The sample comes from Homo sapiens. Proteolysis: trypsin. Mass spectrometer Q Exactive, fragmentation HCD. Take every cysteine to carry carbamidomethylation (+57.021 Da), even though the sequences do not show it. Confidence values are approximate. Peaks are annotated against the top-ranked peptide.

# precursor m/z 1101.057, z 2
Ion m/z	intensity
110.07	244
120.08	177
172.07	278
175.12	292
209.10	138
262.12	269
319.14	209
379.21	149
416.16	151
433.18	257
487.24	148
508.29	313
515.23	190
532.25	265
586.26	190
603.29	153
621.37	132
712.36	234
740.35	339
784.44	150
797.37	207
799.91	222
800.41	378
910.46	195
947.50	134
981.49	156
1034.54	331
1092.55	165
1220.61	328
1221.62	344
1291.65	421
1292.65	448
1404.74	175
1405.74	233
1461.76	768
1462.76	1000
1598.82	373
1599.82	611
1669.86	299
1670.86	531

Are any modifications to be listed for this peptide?
Negative.

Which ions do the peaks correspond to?
110.07 -> immonium H; 120.08 -> immonium F; 172.07 -> b2; 175.12 -> y1; 209.10 -> int AH; 262.12 -> int NF; 319.14 -> b3; 379.21 -> int AHGL; 416.16 -> b4-NH3; 433.18 -> b4; 508.29 -> y4; 515.23 -> b5-NH3; 532.25 -> b5; 586.26 -> b6-NH3; 603.29 -> b6; 621.37 -> y5; 712.36 -> a7; 740.35 -> b7; 784.44 -> y6; 797.37 -> b8; 799.91 -> y13^2+; 800.41 -> y13^2+ iso1; 910.46 -> b9; 947.50 -> y7; 981.49 -> b10; 1034.54 -> y8; 1092.55 -> precursor-NH3^2+; 1220.61 -> y9; 1221.62 -> y9 iso1; 1291.65 -> y10; 1292.65 -> y10 iso1; 1404.74 -> y11; 1405.74 -> y11 iso1; 1461.76 -> y12; 1462.76 -> y12 iso1; 1598.82 -> y13; 1599.82 -> y13 iso1; 1669.86 -> y14; 1670.86 -> y14 iso1

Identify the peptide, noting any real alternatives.
GNFNVAHGLAWSYYIGYLR (near certain, 99%)

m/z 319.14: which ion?
Peak m/z 319.14 -> b3: the first 3 residues (GNF), charge 1+.

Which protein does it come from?
Stimulator of interferon genes protein (STING1, Q86WV6), residues 151 to 169.

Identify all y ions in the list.
y1, y4, y5, y6, y7, y8, y9, y10, y11, y12, y13 and y14.

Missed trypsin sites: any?
None were missed.